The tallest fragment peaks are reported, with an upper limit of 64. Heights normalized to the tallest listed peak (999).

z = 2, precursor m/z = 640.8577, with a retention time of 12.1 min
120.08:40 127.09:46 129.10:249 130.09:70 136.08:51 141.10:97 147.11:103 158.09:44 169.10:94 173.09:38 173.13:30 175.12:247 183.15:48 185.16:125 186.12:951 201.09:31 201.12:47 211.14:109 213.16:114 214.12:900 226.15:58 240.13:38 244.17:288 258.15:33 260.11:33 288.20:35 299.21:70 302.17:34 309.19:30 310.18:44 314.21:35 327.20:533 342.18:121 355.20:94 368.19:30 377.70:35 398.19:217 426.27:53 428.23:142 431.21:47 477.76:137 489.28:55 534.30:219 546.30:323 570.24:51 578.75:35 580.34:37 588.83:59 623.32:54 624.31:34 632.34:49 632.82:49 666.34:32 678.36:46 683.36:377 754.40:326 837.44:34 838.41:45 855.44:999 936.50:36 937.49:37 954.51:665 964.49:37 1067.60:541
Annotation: 175.12 = y1 | 288.20 = y2 | 489.28 = y4 | 546.30 = y5 | 683.36 = y6 | 342.18 = y6++ | 754.40 = y7 | 377.70 = y7++ | 855.44 = y8 | 428.23 = y8++ | 954.51 = y9 | 477.76 = y9++ | 1067.60 = y10 | 534.30 = y10++ | 214.12 = b2 | 327.20 = b3 | 426.27 = b4 | 158.09 = y1-NH3 | 666.34 = y6-NH3 | 837.44 = y8-H2O | 838.41 = y8-NH3 | 936.50 = y9-H2O | 937.49 = y9-NH3 | 309.19 = b3-H2O | 310.18 = b3-NH3 | 580.34 = b6-H2O | 186.12 = a2 | 299.21 = a3 | 632.34 = precursor-NH3++ | 173.09 = internal TA | 173.13 = internal VT-CO | 185.16 = internal VL-CO | 201.12 = internal VT | 213.16 = internal VL | 314.21 = internal LVT
First choice: NVLVTAHGNSLR - 99%
Molecular formula: C54H93N19O17
Precursor error: +0.9 ppm
Neutral mass: 1279.701 Da

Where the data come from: Protease: trypsin. Spectra were recorded on Q Exactive HF using HCD fragmentation.